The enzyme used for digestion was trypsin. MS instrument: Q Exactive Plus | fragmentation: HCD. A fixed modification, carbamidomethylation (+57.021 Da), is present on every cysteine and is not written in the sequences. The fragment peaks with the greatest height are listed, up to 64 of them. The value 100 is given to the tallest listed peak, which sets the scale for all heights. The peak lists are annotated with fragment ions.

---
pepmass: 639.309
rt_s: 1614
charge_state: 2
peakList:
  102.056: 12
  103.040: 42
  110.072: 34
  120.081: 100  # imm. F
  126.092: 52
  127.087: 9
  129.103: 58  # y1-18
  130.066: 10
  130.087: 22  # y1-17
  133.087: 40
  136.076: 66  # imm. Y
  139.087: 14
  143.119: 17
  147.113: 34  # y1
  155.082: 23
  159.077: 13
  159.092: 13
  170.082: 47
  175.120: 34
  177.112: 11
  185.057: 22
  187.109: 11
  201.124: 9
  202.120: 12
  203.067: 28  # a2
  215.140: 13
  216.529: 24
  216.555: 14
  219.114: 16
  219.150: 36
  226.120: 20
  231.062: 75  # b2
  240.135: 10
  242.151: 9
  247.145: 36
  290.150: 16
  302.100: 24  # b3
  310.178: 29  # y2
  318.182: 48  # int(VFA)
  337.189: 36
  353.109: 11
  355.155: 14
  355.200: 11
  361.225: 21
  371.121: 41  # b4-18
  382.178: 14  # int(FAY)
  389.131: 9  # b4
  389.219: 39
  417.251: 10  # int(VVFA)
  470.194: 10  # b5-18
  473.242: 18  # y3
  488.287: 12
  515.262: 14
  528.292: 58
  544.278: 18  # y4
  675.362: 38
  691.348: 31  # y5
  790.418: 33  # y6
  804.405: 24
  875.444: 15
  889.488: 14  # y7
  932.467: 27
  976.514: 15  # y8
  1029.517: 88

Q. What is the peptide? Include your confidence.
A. {"DDASVVFAYYK": "99%"}

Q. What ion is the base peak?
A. mz=120.081; ion=imm. F; description=the immonium ion of phenylalanine

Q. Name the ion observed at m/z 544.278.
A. The ion at m/z 544.278 is y4, corresponding to the last 4 residues (AYYK), charge 1+.

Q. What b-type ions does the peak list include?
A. b2, b3 and b4.